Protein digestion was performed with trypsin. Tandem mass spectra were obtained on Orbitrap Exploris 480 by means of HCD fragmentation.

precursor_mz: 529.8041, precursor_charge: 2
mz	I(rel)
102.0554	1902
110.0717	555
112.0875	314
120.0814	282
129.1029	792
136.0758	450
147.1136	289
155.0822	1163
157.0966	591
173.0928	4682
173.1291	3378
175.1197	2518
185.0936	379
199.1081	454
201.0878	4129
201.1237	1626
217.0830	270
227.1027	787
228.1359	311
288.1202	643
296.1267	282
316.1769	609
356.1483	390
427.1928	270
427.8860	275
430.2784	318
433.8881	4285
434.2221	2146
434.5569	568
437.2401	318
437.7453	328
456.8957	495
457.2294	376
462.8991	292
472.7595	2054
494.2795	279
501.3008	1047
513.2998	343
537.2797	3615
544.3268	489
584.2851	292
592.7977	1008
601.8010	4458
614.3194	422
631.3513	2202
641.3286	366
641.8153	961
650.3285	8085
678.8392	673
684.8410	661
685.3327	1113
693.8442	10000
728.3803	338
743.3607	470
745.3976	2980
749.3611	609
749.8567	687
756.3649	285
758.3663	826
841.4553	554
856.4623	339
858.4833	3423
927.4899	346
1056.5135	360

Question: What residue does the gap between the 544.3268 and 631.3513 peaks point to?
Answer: The spacing of 87.0245 matches serine (S), whose residue mass is 87.0320.

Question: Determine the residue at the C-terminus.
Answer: Arginine, i.e. R.

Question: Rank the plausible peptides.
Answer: SILNSNAALR (secure)

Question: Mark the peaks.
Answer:
858.4833	y(8)
173.1291	a(2)
745.3976	y(7)
175.1197	y(1)
631.3513	y(6)
201.1237	b(2)
316.1769	y(6)++
841.4553	y(8)-NH3
544.3268	y(5)
430.2784	y(4)
112.0875	immonium R-NH3

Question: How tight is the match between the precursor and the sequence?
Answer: With a calculated m/z of 529.8013, the error comes to +5.3 ppm.

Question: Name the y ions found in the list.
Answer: y1, y4, y5, y6, y7 and y8.

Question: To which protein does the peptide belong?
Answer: Phosphomethylpyrimidine synthase (thiC, Q72C73, Nitratidesulfovibrio vulgaris), residues 2 to 11.